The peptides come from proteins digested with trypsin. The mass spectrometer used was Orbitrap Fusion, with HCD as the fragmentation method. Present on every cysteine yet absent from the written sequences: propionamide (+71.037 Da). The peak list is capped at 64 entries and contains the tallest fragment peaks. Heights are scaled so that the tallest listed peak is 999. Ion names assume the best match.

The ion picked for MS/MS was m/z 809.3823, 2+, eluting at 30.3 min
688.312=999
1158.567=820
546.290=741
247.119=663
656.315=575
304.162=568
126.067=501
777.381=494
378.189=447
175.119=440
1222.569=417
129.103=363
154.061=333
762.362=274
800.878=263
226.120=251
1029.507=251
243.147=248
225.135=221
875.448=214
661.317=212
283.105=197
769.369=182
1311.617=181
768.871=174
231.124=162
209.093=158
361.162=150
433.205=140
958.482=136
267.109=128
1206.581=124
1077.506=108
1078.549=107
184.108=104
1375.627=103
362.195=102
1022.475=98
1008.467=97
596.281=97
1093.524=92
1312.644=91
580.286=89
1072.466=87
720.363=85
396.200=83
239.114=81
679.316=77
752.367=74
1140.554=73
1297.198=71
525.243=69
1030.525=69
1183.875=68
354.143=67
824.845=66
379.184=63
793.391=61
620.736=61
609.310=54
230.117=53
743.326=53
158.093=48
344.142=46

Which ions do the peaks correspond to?
175.119 (y1 +R); 304.162 (y2 +E); 433.205 (y3 +E); 546.290 (y4 +L); 661.317 (y5 +D); 762.362 (y6 +T); 875.448 (y7 +I); 1022.475 (y8 +M(ox)); 1093.524 (y9 +A); 1222.569 (y10 +E); 1375.627 (y11 +H(ox)); 688.312 (y11^2); 752.367 (y12^2 +K); 243.147 (b2 +NK); 396.200 (b3 +H(ox)); 525.243 (b4 +E); 596.281 (b5 +A); 1072.466 (b9); 158.093 (y1-17); 958.482 (y8-64); 1158.567 (y10-64); 1311.617 (y11-64); 656.315 (y11-64^2); 720.363 (y12-64^2); 225.135 (b2-18); 226.120 (b2-17); 378.189 (b3-18); 679.316 (b6-64); 777.381 (prec-64^2); 283.105 (int(H(ox)E)); 354.143 (int(H(ox)EA))

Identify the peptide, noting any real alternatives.
NKH(ox)EAM(ox)ITDLEER
Certainty: good

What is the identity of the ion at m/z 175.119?
The ion y1 gives the peak at m/z 175.119; it corresponds to the last residue (R), charge 1+.